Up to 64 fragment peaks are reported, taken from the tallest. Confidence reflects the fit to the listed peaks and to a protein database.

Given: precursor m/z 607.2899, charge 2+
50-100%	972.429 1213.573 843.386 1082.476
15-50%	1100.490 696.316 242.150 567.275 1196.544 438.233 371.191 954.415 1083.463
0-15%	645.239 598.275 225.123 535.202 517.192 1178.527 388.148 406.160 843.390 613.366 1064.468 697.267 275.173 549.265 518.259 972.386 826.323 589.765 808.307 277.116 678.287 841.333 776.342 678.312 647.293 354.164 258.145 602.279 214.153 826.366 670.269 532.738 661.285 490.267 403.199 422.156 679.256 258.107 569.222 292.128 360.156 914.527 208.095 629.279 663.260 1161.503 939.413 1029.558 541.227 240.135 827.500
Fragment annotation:
- 214.153: a2
- 225.123: b2-NH3
- 242.150: b2
- 258.107: QE internal
- 258.145: y2-NH3
- 275.173: y2
- 277.116: EF internal
- 292.128: YQ internal
- 354.164: b3-NH3
- 371.191: b3
- 388.148: EFE-H2O internal
- 406.160: EFE internal
- 422.156: EEY internal
- 438.233: y3
- 490.267: a4
- 518.259: b4
- 535.202: EFEE internal
- 549.265: y4-H2O
- 567.275: y4
- 569.222: FEEY internal
- 598.275: precursor-H2O^2
- 647.293: b5
- 678.312: y5-H2O
- 696.316: y5
- 776.342: b6
- 826.366: y6-NH3
- 843.390: y6
- 939.413: b7
- 954.415: y7-H2O
- 972.429: y7
- 1082.476: y8-H2O
- 1083.463: y8-NH3
- 1100.490: y8
- 1213.573: precursor
Ranked matches:
#1 LQEFEEYQK | confident, 99%
Mods: none
Error: -0.8 ppm
Explained intensity: 73%
From protein: Mannosyl-oligosaccharide glucosidase (CWH41, P53008)
Protein positions: 31-39
Measured neutral mass: 1212.565 Da
Residues whose order the peaks leave open: Q8-K9

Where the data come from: Origin (species): Saccharomyces cerevisiae. Recorded for this sample: strain: BY4741; material: isolated vacuoles; genotype: vps35 deletion; time: stationary phase. The proteins were cleaved with trypsin. Instrument | timsTOF Pro.